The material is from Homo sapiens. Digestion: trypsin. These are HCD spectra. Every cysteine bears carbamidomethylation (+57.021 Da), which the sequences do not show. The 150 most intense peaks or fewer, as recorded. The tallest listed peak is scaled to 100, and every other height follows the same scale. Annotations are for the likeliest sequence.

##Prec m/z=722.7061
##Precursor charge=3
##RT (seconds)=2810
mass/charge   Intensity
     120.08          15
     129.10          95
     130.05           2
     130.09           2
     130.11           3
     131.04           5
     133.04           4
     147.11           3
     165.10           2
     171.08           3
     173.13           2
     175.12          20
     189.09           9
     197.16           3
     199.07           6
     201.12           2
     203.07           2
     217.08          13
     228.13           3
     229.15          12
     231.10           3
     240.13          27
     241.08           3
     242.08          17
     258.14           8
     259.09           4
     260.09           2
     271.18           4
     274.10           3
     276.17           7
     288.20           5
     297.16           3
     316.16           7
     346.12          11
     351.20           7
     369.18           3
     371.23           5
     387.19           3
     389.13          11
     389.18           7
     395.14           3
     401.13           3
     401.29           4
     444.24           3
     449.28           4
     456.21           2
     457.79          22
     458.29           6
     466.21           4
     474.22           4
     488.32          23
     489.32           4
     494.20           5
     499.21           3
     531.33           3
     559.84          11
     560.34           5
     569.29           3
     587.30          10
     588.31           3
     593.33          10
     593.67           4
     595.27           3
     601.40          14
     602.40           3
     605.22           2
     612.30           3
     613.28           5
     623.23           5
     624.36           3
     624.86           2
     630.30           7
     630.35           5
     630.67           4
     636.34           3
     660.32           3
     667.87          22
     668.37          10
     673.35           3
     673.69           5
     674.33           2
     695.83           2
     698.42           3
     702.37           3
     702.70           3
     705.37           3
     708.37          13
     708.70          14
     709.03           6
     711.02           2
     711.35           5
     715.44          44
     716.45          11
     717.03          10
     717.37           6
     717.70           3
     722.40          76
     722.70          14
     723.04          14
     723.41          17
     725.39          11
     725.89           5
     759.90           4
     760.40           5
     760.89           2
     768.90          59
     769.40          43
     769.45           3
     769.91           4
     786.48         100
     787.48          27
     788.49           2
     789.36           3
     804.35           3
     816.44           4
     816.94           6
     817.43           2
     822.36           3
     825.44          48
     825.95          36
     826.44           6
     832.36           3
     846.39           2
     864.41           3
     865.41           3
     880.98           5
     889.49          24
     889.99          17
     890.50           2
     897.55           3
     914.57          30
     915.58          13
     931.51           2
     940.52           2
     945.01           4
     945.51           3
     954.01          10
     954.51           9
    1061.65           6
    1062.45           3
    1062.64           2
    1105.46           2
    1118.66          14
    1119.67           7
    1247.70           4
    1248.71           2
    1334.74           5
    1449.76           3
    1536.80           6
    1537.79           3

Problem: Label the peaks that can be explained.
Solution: 175.12 [y1+ +R] | 288.20 [y2+ +L] | 401.29 [y3+ +L] | 488.32 [y4+ +S] | 601.40 [y5+ +L] | 715.44 [y6+ +N] | 786.48 [y7+ +A] | 914.57 [y8+ +K] | 457.79 [y8++] | 1061.65 [y9+ +F] | 531.33 [y9++] | 1118.66 [y10+ +G] | 559.84 [y10++] | 1247.70 [y11+ +E] | 624.36 [y11++] | 1334.74 [y12+ +S] | 667.87 [y12++] | 1449.76 [y13+ +D] | 725.39 [y13++] | 1536.80 [y14+ +S] | 768.90 [y14++] | 825.44 [y15++ +I] | 889.49 [y16++ +K] | 593.33 [y16+++] | 954.01 [y17++ +E] | 636.34 [y17+++] | 131.04 [b1+ +[Carbamyl]-S] | 260.09 [b2+ +E] | 389.13 [b3+ +E] | 630.30 [b5+ +KI] | 832.36 [b7+ +SD] | 1105.46 [b10+ +SEG] | 271.18 [y2-NH3+] | 698.42 [y6-NH3+] | 769.45 [y7-NH3+] | 897.55 [y8-NH3+] | 449.28 [y8-NH3++] | 759.90 [y14-H2O++] | 816.44 [y15-H2O++] | 816.94 [y15-NH3++] | 880.98 [y16-NH3++] | 945.01 [y17-H2O++] | 242.08 [b2-H2O+] | 499.21 [b4-H2O+] | 612.30 [b5-H2O+] | 613.28 [b5-NH3+] | 717.03 [p-NH3+++] | 722.70 [p+++] | 173.13 [IS-CO internal] | 189.09 [SE-CO internal] | 199.07 [SE-H2O internal] | 201.12 [IS internal] | 203.07 [SD internal] | 217.08 [SE internal] | 228.13 [NL internal] | 231.10 [EE-CO internal] | 240.13 [EK-H2O internal] | 241.08 [EE-H2O internal] | 258.14 [EK internal] | 259.09 [EE internal] | 274.10 [SEG internal] | 276.17 [FK internal] | 369.18 [EEK-H2O internal] | 371.23 [EKI internal] | 387.19 [EEK internal] | 444.24 [KISD internal] | 120.08 [imm F] | 458.29 [y8++ iso1] | 489.32 [y4+ iso1] | 560.34 [y10++ iso1] | 593.67 [y16+++ iso1] | 602.40 [y5+ iso1] | 624.86 [y11++ iso1] | 668.37 [y12++ iso1] | 716.45 [y6+ iso1] | 717.37 [p-NH3+++ iso1] | 717.70 [p-NH3+++ iso2] | 723.04 [p+++ iso1] | 725.89 [y13++ iso1] | 760.40 [y14-H2O++ iso1] | 760.89 [y14-H2O++ iso2] | 769.40 [y14++ iso1] | 769.91 [y14++ iso2] | 787.48 [y7+ iso1] | 788.49 [y7+ iso2] | 825.95 [y15++ iso1] | 826.44 [y15++ iso2] | 889.99 [y16++ iso1] | 890.50 [y16++ iso2] | 915.58 [y8+ iso1] | 945.51 [y17-H2O++ iso1] | 954.51 [y17++ iso1] | 1062.64 [y9+ iso1] | 1119.67 [y10+ iso1] | 1248.71 [y11+ iso1] | 1537.79 [y14+ iso1]

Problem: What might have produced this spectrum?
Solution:
1. [Carbamyl]-SEEKISDSEGFKANLSLLR (99%)